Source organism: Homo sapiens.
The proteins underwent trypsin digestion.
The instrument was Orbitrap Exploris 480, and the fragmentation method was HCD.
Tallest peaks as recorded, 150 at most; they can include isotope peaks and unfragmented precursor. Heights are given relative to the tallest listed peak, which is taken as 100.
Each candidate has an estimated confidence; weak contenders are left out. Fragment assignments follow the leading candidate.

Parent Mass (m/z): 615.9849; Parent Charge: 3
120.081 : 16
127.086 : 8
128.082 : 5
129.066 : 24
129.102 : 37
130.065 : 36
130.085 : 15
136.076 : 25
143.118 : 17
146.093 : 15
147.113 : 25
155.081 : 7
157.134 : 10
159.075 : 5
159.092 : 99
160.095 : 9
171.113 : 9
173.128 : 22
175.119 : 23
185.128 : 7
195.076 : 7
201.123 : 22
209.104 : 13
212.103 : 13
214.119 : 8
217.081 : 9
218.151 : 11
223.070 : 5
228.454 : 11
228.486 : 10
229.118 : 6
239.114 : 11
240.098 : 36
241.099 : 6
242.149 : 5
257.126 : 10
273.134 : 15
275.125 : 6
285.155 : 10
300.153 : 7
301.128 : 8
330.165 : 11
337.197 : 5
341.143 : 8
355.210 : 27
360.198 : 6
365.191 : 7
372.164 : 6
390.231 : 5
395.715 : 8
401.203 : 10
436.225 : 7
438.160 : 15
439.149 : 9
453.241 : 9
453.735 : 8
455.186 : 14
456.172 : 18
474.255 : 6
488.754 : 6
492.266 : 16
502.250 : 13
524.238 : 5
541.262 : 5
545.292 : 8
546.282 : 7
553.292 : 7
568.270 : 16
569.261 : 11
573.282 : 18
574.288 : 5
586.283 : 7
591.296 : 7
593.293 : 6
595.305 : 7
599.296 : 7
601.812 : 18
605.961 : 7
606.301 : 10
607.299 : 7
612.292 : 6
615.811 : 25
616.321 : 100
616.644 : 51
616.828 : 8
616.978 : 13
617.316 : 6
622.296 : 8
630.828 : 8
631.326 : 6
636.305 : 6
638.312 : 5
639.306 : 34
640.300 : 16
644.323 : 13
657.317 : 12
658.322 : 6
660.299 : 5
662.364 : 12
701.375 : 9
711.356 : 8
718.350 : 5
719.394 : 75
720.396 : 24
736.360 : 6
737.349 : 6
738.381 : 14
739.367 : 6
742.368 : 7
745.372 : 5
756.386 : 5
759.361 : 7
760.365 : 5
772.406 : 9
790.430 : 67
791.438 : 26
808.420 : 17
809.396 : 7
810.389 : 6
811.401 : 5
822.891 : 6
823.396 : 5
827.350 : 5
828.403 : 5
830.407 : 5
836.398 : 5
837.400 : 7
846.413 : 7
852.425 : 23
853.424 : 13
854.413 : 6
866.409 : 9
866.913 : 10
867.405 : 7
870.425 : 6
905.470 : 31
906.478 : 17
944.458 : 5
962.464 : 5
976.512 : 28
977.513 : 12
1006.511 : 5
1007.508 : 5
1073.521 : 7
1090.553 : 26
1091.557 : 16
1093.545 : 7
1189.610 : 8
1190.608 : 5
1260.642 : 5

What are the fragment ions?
{"147.113": "y1 +K", "218.151": "y2 +A", "355.210": "y3 +H", "492.266": "y4 +H", "662.364": "y6 +GL", "719.394": "y7 +G", "360.198": "y7(2+)", "790.430": "y8 +A", "395.715": "y8(2+)", "976.512": "y9 +W", "488.754": "y9(2+)", "1090.553": "y10 +N", "1189.610": "y11 +V", "595.305": "y11(2+)", "1260.642": "y12 +A", "630.828": "y12(2+)", "257.126": "b2 +QQ", "586.283": "b5 +TDI", "657.317": "b6 +A", "756.386": "b7 +V", "870.425": "b8 +N", "129.102": "y1-H2O", "130.085": "y1-NH3", "201.123": "y2-NH3", "337.197": "y3-H2O", "474.255": "y4-H2O", "1073.521": "y10-NH3", "736.360": "y14-NH3(2+)", "239.114": "b2-H2O", "240.098": "b2-NH3", "341.143": "b3-NH3", "455.186": "b4-H2O", "456.172": "b4-NH3", "568.270": "b5-H2O", "569.261": "b5-NH3", "639.306": "b6-H2O", "640.300": "b6-NH3", "738.381": "b7-H2O", "739.367": "b7-NH3", "852.425": "b8-H2O", "737.349": "b14-H2O(2+)", "129.066": "AG internal", "143.118": "AV-CO internal", "157.134": "IA-CO internal", "171.113": "AV internal", "185.128": "IA internal", "209.104": "HA internal", "214.119": "VN internal", "217.081": "TD internal", "229.118": "DI internal", "273.134": "NW-CO internal", "275.125": "HH internal", "285.155": "AVN internal", "300.153": "DIA internal", "301.128": "NW internal", "330.165": "TDI internal", "365.191": "GGLH internal", "372.164": "NWA internal", "401.203": "TDIA internal", "159.092": "W immonium", "160.095": "W immonium iso1", "241.099": "b2-NH3 iso1", "631.326": "y12(2+) iso1", "658.322": "b6 iso1", "720.396": "y7 iso1", "791.438": "y8 iso1", "853.424": "b8-H2O iso1", "977.513": "y9 iso1", "1091.557": "y10 iso1", "1190.608": "y11 iso1"}

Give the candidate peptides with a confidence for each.
QQTDIAVNWAGGLHHAK
Posterior probability: 99%
Other candidates: none

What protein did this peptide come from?
Histone deacetylase 1 (HDAC1, Q13547), residues 127 to 143.